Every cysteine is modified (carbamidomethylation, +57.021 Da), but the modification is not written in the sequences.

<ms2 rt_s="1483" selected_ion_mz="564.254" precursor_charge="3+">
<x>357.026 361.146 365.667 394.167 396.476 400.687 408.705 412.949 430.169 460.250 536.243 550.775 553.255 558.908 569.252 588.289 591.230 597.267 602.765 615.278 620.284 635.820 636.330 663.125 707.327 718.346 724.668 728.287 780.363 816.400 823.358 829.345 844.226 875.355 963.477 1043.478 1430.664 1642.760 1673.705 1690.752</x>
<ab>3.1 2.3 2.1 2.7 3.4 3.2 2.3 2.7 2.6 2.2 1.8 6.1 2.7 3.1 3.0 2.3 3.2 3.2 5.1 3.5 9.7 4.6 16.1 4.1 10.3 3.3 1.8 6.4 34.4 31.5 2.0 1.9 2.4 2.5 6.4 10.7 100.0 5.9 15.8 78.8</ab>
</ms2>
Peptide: MECAVHFPVCEVGR (prob. 99%)
Theoretical neutral mass: 1689.7426 Da; Share of listed intensity explained: 73%; Backbone bonds with an ion: 8 of 13; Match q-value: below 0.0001; Source protein: NIPA protein 2 (AM587_10015844, W2LER9)
Peak annotations:
m/z 1430.66: y12
m/z 1690.75: precursor
m/z 780.36: y13^2
m/z 816.40: y7
m/z 707.33: y12-NH3^2
m/z 620.28: y5
m/z 728.29: b6
m/z 963.48: y8
m/z 550.78: y9^2
m/z 635.82: y11^2
m/z 591.23: b5
m/z 875.36: b7
m/z 408.71: y7^2
m/z 460.25: y4
m/z 536.24: b9^2

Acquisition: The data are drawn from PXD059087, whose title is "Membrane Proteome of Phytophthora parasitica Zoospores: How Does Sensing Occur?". organism=Phytophthora nicotianae. Recorded for this sample: material: zoospore flagella membrane fraction; time: zoospore stage; medium: V8 liquid medium, then 2% water agar for 7 days, zoospores released in water; extract: membrane-enriched (Mem-PER), SDS-PAGE gel band in-gel tryptic digest. Proteolysis: trypsin. These spectra were measured on timsTOF Pro.